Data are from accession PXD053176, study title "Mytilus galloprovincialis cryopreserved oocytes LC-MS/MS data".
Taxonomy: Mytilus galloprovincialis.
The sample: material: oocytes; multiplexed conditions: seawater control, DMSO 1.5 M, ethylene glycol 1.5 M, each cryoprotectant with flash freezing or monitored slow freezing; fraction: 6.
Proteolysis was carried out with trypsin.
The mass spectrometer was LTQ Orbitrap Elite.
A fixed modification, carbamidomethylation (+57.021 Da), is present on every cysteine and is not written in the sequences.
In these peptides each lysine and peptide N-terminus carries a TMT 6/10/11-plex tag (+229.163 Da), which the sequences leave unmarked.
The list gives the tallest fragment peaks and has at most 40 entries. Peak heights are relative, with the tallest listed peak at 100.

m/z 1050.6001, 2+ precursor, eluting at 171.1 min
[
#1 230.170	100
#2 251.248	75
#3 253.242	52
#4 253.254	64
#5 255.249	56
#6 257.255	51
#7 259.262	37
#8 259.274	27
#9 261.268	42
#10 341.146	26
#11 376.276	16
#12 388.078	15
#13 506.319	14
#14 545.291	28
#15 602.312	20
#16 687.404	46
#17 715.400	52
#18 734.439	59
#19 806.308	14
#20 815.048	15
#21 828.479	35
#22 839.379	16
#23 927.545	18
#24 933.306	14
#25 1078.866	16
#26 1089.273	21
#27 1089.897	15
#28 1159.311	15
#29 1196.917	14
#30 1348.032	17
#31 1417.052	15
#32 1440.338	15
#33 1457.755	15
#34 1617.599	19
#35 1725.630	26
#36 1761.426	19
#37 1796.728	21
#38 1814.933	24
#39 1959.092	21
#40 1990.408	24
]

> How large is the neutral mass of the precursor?
The expression (m/z − 1.00728) × 2 evaluates to 2099.186 Da.

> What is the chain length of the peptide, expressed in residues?
14 residues.

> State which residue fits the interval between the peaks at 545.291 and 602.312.
That is a gap of 57.021, so it matches glycine (G) (residue mass 57.021).

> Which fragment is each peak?
ion	m/z
tag ion	230.170
y1	376.276
b2	545.291
b3	602.312
a4	687.404
b4	715.400
y4	734.439
b5	828.479
b6	927.545

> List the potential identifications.
WEGLIVPDQVPFNK (0.99)

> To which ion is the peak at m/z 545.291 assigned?
That peak, m/z 545.291, is b2: the first 2 residues (WE), charge 1+.

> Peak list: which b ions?
b2, b3, b4, b5 and b6.

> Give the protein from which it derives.
E2 ubiquitin-conjugating enzyme (MGAL_10B004795, A0A8B6HL49), residues 35 to 48.